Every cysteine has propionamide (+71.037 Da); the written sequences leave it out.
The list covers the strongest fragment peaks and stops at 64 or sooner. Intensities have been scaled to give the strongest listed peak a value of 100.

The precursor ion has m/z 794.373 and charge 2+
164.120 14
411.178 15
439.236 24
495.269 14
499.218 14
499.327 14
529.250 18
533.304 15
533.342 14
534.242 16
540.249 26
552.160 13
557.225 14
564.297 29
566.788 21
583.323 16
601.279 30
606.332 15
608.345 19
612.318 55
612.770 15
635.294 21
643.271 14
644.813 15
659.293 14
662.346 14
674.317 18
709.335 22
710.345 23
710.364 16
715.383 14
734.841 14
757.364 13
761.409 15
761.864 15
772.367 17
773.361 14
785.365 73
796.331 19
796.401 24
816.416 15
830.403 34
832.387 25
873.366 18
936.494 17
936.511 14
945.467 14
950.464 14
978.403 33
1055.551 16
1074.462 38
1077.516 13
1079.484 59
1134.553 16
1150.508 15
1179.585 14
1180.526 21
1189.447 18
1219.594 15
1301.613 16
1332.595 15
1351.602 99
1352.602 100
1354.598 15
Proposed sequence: HVCTMETYITYR (almost certain, 99%)
Chemical formula: C69H106N18O21S2; Monoisotopic mass: 1586.7221 Da; Cleavages seen: 6 of 11; Protein match: Sorting nexin-30 (SNX30, Q5VWJ9); Protein's organism: Homo sapiens; Stretches of unproven order: H1-V2, T4-M5, Y8-I9, T10-R12
Peak identities:
* 1352.602 = y_10 iso1
* 1351.602 = y_10
* 785.365 = precursor-H2O^2
* 439.236 = y_3
* 873.366 = b_7
* 411.178 = b_3
* 816.416 = y_6
* 715.383 = y_5
* 643.271 = b_5
* 945.467 = y_7

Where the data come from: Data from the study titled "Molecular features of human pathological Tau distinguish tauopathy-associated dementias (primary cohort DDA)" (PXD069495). Source species: Homo sapiens. Sample details: material: cerebral cortex; clinical group: chronic traumatic encephalopathy; extract: sarkosyl-insoluble fraction. Proteolysis: trypsin. Acquisition was done on timsTOF Pro.